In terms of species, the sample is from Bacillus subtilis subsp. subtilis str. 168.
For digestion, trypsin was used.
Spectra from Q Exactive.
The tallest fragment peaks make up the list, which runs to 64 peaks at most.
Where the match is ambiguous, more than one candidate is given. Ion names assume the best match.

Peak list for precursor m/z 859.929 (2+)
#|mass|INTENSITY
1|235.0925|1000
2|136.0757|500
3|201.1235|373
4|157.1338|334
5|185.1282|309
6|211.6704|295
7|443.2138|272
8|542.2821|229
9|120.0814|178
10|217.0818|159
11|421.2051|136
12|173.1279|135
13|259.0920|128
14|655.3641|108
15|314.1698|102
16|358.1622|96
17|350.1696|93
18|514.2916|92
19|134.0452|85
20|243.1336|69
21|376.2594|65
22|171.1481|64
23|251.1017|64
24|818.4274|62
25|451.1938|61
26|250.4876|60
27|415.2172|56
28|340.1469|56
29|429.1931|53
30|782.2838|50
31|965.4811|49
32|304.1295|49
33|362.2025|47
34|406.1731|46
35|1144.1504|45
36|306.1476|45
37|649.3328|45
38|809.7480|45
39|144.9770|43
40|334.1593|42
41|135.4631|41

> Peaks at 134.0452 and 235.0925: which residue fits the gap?
The spacing comes out at 101.0473. That corresponds to threonine (T), residue mass 101.0477.

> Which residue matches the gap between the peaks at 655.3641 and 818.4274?
That is a gap of 163.0633, so it matches tyrosine (Y) (residue mass 163.0633).

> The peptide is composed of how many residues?
15 residues.

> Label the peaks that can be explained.
235.0925 (y2), 136.0757 (imm Y), 201.1235 (int. VT), 157.1338 (a2), 185.1282 (b2), 443.2138 (b4), 542.2821 (b5), 120.0814 (imm F), 217.0818 (y2-H2O), 421.2051 (int. ASYV), 173.1279 (int. VT-CO), 259.0920 (int. EE), 655.3641 (b6), 314.1698 (b3), 358.1622 (int. EEV), 350.1696 (int. SYV), 134.0452 (y1), 243.1336 (int. LE), 251.1017 (int. SY), 818.4274 (b7), 415.2172 (y4-H2O), 340.1469 (int. EEV-H2O), 334.1593 (y3)

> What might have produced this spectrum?
ALEEVIYFASYVVTD, 99%

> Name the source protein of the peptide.
DNA-directed RNA polymerase subunit beta' (rpoC, P37871), residues 124 to 138.

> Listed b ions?
b2, b3, b4, b5, b6 and b7.

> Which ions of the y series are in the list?
y1, y2 and y3.